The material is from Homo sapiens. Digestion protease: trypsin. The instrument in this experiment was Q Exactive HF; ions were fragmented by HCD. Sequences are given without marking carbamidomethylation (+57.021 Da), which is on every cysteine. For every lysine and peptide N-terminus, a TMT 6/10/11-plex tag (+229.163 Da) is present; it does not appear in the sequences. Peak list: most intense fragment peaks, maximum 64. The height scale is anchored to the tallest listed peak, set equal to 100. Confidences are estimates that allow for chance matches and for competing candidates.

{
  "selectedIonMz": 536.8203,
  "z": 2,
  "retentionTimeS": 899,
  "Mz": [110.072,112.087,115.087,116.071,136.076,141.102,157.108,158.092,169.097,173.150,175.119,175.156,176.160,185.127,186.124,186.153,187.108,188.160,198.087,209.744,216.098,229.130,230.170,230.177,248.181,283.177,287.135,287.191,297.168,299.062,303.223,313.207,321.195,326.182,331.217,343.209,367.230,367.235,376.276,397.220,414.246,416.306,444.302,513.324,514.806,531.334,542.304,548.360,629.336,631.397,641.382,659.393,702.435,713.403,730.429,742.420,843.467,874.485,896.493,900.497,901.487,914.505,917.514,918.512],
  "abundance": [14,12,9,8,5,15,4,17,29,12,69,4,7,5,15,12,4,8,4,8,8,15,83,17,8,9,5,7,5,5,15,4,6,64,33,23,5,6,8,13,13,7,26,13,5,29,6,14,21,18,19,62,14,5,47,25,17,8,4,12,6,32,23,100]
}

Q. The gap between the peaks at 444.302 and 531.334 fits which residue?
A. The residue mass of serine (S) is 87.032, which matches the gap of 87.032.

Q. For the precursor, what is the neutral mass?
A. Mass (neutral) 1071.626 Da, computed as (m/z − 1.00728) × 2.

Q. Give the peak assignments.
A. 230.17 is whole tag | 175.12 is y1 | 326.18 is y3-NH3 | 659.39 is b4 | 730.43 is b5 | 331.22 is b1 | 169.10 is internal AP | 531.33 is b3 | 444.30 is b2 | 742.42 is y7 | 343.21 is y3 | 629.34 is y6 | 641.38 is b4-H2O | 631.40 is a4 | 158.09 is y1-NH3 | 303.22 is a1 | 229.13 is y2-NH3 | 141.10 is internal AP-CO | 702.44 is a5 | 513.32 is b3-H2O | 397.22 is y4-NH3 | 414.25 is y4 | 112.09 is imm(R-NH3) | 216.10 is internal SQ | 416.31 is a2 | 542.30 is y5 | 287.14 is internal SQA | 713.40 is b5-NH3 | 198.09 is internal SQ-H2O | 157.11 is y1-H2O

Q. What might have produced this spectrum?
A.
- TISQAPAR, 99%

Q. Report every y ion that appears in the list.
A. y1, y3, y4, y5, y6 and y7.

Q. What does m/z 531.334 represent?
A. The peak at m/z 531.334 is the ion b3, which here means the first 3 residues (TIS), charge 1+.